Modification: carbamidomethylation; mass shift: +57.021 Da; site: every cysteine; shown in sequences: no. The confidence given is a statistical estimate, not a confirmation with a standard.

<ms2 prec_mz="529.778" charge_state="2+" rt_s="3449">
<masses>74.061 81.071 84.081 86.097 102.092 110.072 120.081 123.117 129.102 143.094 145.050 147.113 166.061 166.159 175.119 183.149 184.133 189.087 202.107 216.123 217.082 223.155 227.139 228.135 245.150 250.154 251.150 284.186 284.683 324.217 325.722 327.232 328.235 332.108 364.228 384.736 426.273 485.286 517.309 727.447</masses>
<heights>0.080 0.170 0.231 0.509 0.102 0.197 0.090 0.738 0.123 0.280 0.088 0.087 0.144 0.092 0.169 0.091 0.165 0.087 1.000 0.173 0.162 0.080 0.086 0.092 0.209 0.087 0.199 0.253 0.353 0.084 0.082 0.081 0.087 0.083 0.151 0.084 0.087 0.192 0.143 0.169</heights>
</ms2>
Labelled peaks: 86.097 is immonium L/I, 175.119 is y1, 727.447 is y7, 217.082 is b2, 364.228 is y7++, 517.309 is y5, 250.154 is y5-H2O++, 189.087 is a2, 332.108 is b3, 74.061 is a1
Top candidate: TDDPLASLAR
Confidence: good
PTMs: none
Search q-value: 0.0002
Species: Ectocarpus siliculosus
Order not fixed by the main ion series: T1-D2, P4-L5, A6-A9

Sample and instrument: Sample species: Ectocarpus siliculosus. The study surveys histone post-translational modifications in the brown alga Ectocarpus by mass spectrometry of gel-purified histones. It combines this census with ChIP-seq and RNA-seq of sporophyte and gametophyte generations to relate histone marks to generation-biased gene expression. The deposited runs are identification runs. Sample details: strain: Ec32; material: histones from isolated nuclei; extract: acid-extracted histones, SDS-PAGE gel band, protease digest. Proteins were digested with trypsin. Which instrument and fragmentation? Q Exactive HF-X and HCD.